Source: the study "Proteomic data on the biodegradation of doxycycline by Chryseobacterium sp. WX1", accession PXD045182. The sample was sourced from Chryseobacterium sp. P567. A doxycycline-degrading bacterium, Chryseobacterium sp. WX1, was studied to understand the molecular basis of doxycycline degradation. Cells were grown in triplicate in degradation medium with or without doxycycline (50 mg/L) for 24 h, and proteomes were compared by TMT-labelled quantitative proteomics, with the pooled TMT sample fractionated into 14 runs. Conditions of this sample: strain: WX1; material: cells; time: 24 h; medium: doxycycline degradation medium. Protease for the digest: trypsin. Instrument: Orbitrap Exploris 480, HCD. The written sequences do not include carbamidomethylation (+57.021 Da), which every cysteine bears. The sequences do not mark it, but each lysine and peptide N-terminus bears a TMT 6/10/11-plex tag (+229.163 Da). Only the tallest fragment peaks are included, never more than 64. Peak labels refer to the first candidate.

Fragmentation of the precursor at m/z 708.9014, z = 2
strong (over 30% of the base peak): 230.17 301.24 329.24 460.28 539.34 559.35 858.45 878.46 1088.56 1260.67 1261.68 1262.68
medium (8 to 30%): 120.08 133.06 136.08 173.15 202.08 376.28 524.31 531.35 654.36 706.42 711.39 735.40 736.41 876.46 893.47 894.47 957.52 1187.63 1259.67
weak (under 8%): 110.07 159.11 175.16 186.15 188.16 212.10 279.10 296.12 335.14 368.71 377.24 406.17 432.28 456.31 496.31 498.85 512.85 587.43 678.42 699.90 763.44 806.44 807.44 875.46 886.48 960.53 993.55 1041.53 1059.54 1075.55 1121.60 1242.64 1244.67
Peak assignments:
ion	m/z
y1 +K	376.28
y2 +Y	539.34
y3 +D	654.36
y4 +G	711.39
y5 +F	858.45
y6 +V	957.52
y7 +M	1088.56
b1 +V	329.24
b2 +M	460.28
b3 +V	559.35
b4 +F	706.42
b5 +G	763.44
b6 +D	878.46
b7 +Y	1041.53
a1	301.24
a2	432.28
a3	531.35
a4	678.42
precursor-18^2	699.90
internal DY	279.10
immonium F	120.08
immonium Y	136.08
cleaved tag	230.17
Best hit: VMVFGDYK (prob. 99%)
Modifications: only the fixed ones | Calculated monoisotopic mass: 1415.7889 Da | Precursor error: -0.4 ppm | Cleavages seen: 7 of 7